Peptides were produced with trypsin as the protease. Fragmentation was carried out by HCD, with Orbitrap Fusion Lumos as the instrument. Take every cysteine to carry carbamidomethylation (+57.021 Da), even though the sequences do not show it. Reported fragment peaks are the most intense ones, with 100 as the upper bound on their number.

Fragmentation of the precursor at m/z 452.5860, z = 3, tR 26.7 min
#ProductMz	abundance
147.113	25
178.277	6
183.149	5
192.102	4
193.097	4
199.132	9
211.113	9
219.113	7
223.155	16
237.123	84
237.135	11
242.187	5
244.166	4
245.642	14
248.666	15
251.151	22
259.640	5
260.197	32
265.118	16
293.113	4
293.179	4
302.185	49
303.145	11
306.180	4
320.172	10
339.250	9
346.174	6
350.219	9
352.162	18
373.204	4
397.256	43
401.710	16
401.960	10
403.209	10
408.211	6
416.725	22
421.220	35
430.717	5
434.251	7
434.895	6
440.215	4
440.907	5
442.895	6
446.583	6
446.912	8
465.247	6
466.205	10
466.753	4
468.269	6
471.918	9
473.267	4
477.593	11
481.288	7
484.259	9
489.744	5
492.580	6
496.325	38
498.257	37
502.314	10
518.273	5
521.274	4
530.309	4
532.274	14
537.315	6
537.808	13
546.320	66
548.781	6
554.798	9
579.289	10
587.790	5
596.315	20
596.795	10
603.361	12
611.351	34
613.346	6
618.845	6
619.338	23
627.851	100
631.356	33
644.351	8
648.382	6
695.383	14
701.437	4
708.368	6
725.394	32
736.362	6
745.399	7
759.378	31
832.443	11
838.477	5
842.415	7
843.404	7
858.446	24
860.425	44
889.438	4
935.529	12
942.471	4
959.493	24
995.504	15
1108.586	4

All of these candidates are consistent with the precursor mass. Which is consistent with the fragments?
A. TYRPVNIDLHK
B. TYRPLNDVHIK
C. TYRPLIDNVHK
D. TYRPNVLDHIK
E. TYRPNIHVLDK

Option: B; peptide: TYRPLNDVHIK.

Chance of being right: 0.99
Peak assignments: 147.113 is y1, 199.132 is y3 2+, 211.113 is b3 2+, 223.155 is int(HI-CO), 237.123 is a2, 237.135 is int(VH), 242.187 is y2-H2O, 248.666 is y4 2+, 251.151 is int(HI), 259.640 is b4 2+, 260.197 is y2, 265.118 is b2, 306.180 is y5 2+, 320.172 is int(YR), 350.219 is int(VHI), 352.162 is int(DVH), 373.204 is b6 2+, 397.256 is y3, 403.209 is b3-H2O, 421.220 is b3, 430.717 is b7 2+, 440.215 is int(PLND), 446.583 is p-H2O 3+, 446.912 is p-NH3 3+, 465.247 is int(DVHI), 466.205 is int(NDVH), 468.269 is y8 2+, 481.288 is int(RPLN), 496.325 is y4, 518.273 is b4, 530.309 is int(YRPL), 537.315 is y9-H2O 2+, 537.808 is y9-NH3 2+, 546.320 is y9 2+, 548.781 is b9 2+, 596.315 is b10-H2O 2+, 603.361 is a5, 611.351 is y5, 613.346 is b5-H2O, 618.845 is y10-H2O 2+, 619.338 is y10-NH3 2+, 627.851 is y10 2+, 631.356 is b5, 708.368 is y6-NH3, 725.394 is y6, 745.399 is b6, 838.477 is y7, 842.415 is b7-H2O, 843.404 is b7-NH3, 860.425 is b7, 935.529 is y8, 942.471 is b8-NH3, 959.493 is b8